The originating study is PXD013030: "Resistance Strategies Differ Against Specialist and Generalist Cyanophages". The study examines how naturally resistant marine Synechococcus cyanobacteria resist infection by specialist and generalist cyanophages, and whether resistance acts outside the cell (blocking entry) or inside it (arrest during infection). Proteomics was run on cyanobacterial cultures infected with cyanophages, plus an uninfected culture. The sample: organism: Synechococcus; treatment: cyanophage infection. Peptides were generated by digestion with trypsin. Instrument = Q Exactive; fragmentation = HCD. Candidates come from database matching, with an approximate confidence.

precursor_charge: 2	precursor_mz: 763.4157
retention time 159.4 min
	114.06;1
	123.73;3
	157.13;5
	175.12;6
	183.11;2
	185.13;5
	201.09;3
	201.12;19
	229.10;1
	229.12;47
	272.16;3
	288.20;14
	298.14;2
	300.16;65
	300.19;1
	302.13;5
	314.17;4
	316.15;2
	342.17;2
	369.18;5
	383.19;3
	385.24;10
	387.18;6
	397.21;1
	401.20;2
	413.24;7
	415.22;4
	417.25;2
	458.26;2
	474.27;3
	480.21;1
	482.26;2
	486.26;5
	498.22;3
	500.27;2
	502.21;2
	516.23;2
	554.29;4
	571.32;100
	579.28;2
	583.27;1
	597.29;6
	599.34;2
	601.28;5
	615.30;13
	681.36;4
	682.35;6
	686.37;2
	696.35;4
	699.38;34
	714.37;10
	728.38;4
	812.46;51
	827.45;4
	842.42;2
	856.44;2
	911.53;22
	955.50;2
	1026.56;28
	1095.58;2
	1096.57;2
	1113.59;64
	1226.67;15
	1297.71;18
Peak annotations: no ion series assigned
Putative peptide: none found
Measured neutral mass: 1524.817 Da